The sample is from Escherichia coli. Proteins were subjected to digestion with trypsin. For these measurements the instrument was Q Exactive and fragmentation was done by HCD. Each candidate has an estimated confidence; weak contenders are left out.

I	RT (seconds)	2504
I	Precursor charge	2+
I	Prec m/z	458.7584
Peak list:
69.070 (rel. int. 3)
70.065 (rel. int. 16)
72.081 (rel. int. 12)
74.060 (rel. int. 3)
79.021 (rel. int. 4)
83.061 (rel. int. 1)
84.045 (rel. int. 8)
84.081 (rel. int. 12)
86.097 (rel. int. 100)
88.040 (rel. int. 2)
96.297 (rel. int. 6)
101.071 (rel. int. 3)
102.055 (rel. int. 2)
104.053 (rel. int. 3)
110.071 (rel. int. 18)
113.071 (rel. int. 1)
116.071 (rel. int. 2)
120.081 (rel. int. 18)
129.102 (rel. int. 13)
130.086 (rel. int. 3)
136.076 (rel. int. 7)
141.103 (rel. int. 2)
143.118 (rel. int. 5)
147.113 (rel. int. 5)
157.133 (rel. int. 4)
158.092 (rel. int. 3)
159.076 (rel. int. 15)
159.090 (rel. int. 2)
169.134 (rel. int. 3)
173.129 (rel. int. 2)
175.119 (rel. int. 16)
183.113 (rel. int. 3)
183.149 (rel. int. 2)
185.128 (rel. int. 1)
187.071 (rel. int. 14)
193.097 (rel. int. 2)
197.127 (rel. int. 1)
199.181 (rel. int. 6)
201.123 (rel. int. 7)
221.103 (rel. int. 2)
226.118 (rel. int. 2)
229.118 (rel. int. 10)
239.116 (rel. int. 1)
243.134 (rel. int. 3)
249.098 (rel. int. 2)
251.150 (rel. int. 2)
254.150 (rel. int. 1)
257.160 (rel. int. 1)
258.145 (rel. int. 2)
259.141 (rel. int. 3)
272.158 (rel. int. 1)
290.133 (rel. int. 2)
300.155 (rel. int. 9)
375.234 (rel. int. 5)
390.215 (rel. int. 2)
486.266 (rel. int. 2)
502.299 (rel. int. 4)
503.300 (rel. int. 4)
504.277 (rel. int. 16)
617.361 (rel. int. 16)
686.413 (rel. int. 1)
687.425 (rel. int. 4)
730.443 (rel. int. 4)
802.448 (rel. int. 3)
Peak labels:
  175.119 y1 +R
  375.234 y3 +VT
  504.277 y4 +E
  617.361 y5 +L
  730.443 y6 +L
  187.071 b2 +DA
  300.155 b3 +L
  158.092 y1-NH3
  259.141 y2-NH3
  486.266 y4-H2O
  88.040 a1
  159.076 a2
  272.158 a3
  157.133 int(AL-CO)
  173.129 int(VT-CO)
  183.113 int(VT-H2O)
  185.128 int(AL)
  201.123 int(VT)
  229.118 int(EV)
  243.134 int(LE)
  72.081 imm. V
  74.060 imm. T
  84.045 imm. E-H2O
  86.097 imm. L/I
  102.055 imm. E
Peptide call: DALLEVTR
Certainty: 99%
PTMs: none
Elemental formula: C39H69N11O14
Protein match: Arabinose 5-phosphate isomerase KdsD (kdsD, Q8X9J0)
Protein positions: 227-234
Organism: Escherichia coli
Order not fixed by the main ion series: D1-A2, V6-T7